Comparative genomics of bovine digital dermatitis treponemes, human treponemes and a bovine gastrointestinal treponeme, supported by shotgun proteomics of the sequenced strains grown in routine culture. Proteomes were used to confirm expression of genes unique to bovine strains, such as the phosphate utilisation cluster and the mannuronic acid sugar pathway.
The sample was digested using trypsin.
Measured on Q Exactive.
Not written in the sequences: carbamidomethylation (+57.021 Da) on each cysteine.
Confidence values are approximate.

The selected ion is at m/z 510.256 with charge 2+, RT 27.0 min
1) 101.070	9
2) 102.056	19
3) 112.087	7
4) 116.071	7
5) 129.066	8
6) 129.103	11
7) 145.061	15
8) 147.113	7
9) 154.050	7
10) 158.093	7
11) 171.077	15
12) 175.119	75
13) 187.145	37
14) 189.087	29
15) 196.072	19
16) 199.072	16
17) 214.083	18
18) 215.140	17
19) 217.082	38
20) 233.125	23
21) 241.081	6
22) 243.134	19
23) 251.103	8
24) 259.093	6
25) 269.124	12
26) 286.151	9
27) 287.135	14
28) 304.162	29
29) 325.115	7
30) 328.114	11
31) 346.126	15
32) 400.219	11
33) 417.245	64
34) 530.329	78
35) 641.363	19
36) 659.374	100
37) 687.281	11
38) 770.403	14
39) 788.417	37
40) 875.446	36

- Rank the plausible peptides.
  GSSEEIIER
How sure: 99%

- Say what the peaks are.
  102.06 = immonium E, 112.09 = immonium R-NH3, 145.06 = b2, 158.09 = y1-NH3, 175.12 = y1, 189.09 = int. SE-CO, 199.07 = int. SE-H2O, 214.08 = b3-H2O, 215.14 = int. EI-CO, 217.08 = int. SE, 241.08 = int. EE-H2O, 243.13 = int. EI, 259.09 = int. EE, 286.15 = y2-H2O, 287.14 = y2-NH3, 304.16 = y2, 328.11 = int. SEE-H2O, 346.13 = int. SEE, 400.22 = y3-NH3, 417.25 = y3, 530.33 = y4, 641.36 = y5-H2O, 659.37 = y5, 770.40 = y6-H2O, 788.42 = y6, 875.45 = y7